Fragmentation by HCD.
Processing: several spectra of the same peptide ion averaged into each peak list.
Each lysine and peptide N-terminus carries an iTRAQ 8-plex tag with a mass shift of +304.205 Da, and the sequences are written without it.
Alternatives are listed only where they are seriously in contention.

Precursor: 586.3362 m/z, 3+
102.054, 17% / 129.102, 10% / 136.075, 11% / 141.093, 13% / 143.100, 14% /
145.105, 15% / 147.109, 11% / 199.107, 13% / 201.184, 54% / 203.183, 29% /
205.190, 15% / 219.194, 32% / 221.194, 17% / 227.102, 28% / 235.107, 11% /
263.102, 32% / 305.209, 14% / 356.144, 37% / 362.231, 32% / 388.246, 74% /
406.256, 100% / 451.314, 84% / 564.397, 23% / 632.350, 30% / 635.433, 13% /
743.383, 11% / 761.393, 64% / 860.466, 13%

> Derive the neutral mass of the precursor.
Neutral mass = 3 × (m/z − 1.00728) = 1755.987 Da.

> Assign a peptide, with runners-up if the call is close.
TPEEVFDALK
Match confidence: firm
Could also be: nothing close

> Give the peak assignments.
immonium E 102.054, int(PE-CO) 199.107, int(PE) 227.102, int(FD-CO) 235.107, int(FD) 263.102, whole tag 305.209, int(PEE) 356.144, b1 406.256, y1 451.314, y2 564.397, b3 632.350, y3 635.433, b4-H2O 743.383, b4 761.393, b5 860.466

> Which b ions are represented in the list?
b1, b3, b4 and b5.